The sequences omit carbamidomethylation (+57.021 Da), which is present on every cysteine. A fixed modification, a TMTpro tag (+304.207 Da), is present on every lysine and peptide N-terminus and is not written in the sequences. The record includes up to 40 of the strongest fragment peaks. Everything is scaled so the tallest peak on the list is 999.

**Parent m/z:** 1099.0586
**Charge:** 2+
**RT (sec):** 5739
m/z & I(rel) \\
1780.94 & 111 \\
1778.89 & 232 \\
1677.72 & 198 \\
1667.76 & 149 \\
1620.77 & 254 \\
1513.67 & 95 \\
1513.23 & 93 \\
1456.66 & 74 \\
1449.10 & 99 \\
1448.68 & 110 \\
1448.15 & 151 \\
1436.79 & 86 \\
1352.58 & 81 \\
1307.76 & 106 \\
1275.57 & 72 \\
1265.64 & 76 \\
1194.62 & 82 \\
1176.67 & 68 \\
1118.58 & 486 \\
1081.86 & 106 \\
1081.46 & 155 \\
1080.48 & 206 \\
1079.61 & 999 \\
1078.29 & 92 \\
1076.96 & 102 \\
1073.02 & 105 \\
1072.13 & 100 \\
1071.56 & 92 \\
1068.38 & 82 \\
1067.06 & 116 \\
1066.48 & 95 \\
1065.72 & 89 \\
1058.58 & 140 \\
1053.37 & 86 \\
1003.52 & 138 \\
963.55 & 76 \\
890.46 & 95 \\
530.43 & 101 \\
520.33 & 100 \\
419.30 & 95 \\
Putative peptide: NTGPSELDFSWEILER (firm, 99%)
Modified residues: only the fixed ones | Calculated monoisotopic mass: 2196.1024 Da | Explained intensity: 63% | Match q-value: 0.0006 | Protein match: DUF676 domain-containing protein (KY5_3666, A0A291QB45) | Location: 74-89 | Cleavage: one end was not made by the enzyme | Stretches of unproven order: P4-S5, W11-E12, L14-R16
Labelled peaks: 419.30 b1; 520.33 b2; 530.43 y4; 890.46 b6; 1003.52 b7; 1079.61 y8; 1080.48 y8 iso1; 1118.58 b8; 1176.67 y9-H2O; 1194.62 y9; 1265.64 b9; 1307.76 y10; 1352.58 b10; 1436.79 y11; 1620.77 y13; 1667.76 b12; 1677.72 y14; 1778.89 y15; 1780.94 b13

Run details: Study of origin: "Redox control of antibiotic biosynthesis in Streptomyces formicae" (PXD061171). Organism(s): Streptomyces formicae. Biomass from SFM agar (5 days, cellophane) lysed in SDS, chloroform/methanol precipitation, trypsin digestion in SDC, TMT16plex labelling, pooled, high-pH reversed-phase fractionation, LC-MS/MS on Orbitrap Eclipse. Sample conditions: material: whole-cell biomass; medium: SFM agar; time: 5 days growth. The peptides come from proteins digested with trypsin. The spectra come from Orbitrap Eclipse, and fragmentation was by CID. MS2 resolution: low (0.5 m/z tolerance).